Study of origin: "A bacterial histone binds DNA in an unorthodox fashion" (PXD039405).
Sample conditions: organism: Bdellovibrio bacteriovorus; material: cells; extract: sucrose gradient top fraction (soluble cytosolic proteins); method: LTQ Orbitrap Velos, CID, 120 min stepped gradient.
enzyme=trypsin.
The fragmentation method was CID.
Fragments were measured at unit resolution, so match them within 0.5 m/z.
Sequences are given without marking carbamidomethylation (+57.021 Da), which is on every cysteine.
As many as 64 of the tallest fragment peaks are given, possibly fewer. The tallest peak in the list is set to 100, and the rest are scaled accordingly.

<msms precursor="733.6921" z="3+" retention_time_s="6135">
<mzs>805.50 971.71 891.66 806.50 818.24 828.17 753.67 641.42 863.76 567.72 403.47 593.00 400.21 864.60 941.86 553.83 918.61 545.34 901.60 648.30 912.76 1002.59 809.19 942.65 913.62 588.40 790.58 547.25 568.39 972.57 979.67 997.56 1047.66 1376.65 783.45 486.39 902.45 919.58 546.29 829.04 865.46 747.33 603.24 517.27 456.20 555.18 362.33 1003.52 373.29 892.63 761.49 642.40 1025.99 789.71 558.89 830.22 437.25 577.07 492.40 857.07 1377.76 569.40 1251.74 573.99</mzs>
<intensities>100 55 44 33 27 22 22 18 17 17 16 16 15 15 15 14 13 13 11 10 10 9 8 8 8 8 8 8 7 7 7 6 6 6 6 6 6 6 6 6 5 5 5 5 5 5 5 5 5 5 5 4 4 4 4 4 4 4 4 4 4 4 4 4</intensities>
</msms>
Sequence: EQCFEALHHEIPYSIAVR 99%
Molecular formula: C98H147N27O29S | Monoisotopic mass: 2198.0579 Da | Explained intensity: 66% | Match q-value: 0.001 | Taxon: Bdellovibrio bacteriovorus | Neutral mass: 2198.054 Da | Order taken from the database: E1-Q2, A6-H8, P12-Y13, S14-R18
Annotation:
- y5, 545.34
- y7, 805.50
- y7++, 403.47
- y8, 918.61
- y9, 1047.66
- y10++, 593.00
- y13++, 753.67
- y14++, 818.24
- y15++, 891.66
- y16++, 971.71
- y16+++, 648.30
- b9++, 577.07
- b10++, 641.42
- b13++, 828.17
- y8-NH3, 901.60
- y14-H2O++, 809.19
- b3-H2O, 400.21
- b4-H2O, 547.25
- b6-H2O, 747.33
- b9-H2O++, 567.72
- b11-H2O, 1376.65
- y5 isotope, 546.29
- y7 isotope, 806.50
- y8-NH3 isotope, 902.45
- y8 isotope, 919.58
- b11-H2O isotope, 1377.76